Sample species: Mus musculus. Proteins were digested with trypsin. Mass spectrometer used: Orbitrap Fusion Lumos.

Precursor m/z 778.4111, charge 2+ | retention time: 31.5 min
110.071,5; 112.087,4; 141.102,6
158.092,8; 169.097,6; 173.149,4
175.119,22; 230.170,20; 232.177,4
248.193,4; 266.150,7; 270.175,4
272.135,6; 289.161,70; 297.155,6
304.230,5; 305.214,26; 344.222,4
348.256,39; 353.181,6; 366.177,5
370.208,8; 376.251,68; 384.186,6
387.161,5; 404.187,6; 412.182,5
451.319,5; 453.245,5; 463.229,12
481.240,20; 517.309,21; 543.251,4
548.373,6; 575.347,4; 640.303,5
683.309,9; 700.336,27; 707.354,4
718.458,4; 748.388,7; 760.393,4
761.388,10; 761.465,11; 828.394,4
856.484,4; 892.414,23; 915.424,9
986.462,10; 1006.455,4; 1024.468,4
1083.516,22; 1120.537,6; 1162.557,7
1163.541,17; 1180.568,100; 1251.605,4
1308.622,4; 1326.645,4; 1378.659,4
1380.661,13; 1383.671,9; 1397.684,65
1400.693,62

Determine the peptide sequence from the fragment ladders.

Precursor (2+) at m/z 778.4111: neutral mass 1554.808 Da.

With water plus a proton (19.018) as the starting point, the y ladder from the C-terminus reads:
y1 175.119: +156.101 = R
y? 289.161: +114.042 = a gap consistent with N, or G + G
y? 404.187: +115.026 = D
y? 700.336: +296.149 = an unassigned stretch
y? 828.394: +128.058 = Q
y? 915.424: +87.030 = S
y? 986.462: +71.038 = A
y? 1083.516: +97.054 = P
y? 1180.568: +97.052 = P
Beyond the last y ion, up to the whole peptide (MH+): 375.25 = A with the terminal +304.21

Reading the b ions from the N-terminus, with a proton (1.007) as the start:
b1 376.251: +375.244 = A with the terminal +304.21
b? 856.484: +480.233 = an unassigned stretch

Combined: [+304.2071]-APPASQ<gap 296.149>D<gap 114.042>R. These steps give only the mass of each gap.

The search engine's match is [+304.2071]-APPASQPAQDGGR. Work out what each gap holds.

296.149 Da is PAQ, whose residues add up to 296.148.
114.042 Da is GG, whose residues add up to 114.043.
Calculated mass 1554.808 Da; observed 1554.808 Da.

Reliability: very high
Labelled peaks: y12 1180.57, y3 289.16, b1 376.25, a1 348.26, y7 700.34, intact tag 305.21, y11 1083.52, y1 175.12, int PPASQ 481.24, y12-17 1163.54, y10 986.46, y9 915.42, y7-17 683.31, y1-17 158.09, int PPA 266.15, y12-18 1162.56, y3-17 272.14, int PA-28 141.10, int QPA 297.16, y4 404.19, int PA 169.10, int PASQ 384.19, int PPAS 353.18, int PAQD 412.18, y4-17 387.16, y8 828.39, b6 856.48, imm(R-17) 112.09